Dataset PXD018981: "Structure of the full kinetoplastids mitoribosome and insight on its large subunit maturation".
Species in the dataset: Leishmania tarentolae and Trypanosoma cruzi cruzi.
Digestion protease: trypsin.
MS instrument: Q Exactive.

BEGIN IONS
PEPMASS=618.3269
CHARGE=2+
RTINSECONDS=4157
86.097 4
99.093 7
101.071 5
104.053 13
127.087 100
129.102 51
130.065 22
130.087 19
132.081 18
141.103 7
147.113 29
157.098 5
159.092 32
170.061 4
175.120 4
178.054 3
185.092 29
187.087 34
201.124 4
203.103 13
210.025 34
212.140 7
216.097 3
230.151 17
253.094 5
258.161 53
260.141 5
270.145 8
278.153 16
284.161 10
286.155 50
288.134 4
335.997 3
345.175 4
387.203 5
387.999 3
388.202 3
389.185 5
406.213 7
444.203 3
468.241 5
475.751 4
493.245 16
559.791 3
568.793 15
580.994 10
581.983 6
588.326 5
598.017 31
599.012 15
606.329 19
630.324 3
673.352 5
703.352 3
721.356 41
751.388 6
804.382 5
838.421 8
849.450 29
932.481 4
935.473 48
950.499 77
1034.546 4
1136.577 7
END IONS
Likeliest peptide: VWTKDLSQMK
Confidence: very strong
Formula: C55H90N14O16S | Calculated mass: 1234.6380 Da | Explained intensity: 55% | Backbone bonds with an ion: 9 of 9 | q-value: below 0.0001 | Order not shown by the fragments: none
Fragment assignments: {"imm L/I": 86.097, "imm Q": 101.071, "imm M": 104.053, "y1-H2O+": 129.102, "y1-NH3+": 130.087, "y1+": 147.113, "imm W": 159.092, "internal-LS": 201.124, "internal-TK-H2O": 212.140, "internal-SQ": 216.097, "internal-TK": 230.151, "a2+": 258.161, "y2-H2O+": 260.141, "y2+": 278.153, "b2+": 286.155, "internal-WT": 288.134, "internal-TKD": 345.175, "b3+": 387.203, "y3-H2O+": 388.202, "y3-NH3+": 389.185, "y3+": 406.213, "y8++": 475.751, "y4+": 493.245, "y9-H2O++": 559.791, "y9++": 568.793, "y5+": 606.329, "b5+": 630.324, "y6-H2O+": 703.352, "y6+": 721.356, "y7+": 849.450, "y8-H2O+": 932.481, "y8+": 950.499, "y9+": 1136.577}
Probable co-eluting peptide: TTVPSYYHIR (2+), giving y1+ 175.120, b2+ 203.103, y4+ 588.326, y5+ 751.388, y6+ 838.421, y7+ 935.473, y8+ 1034.546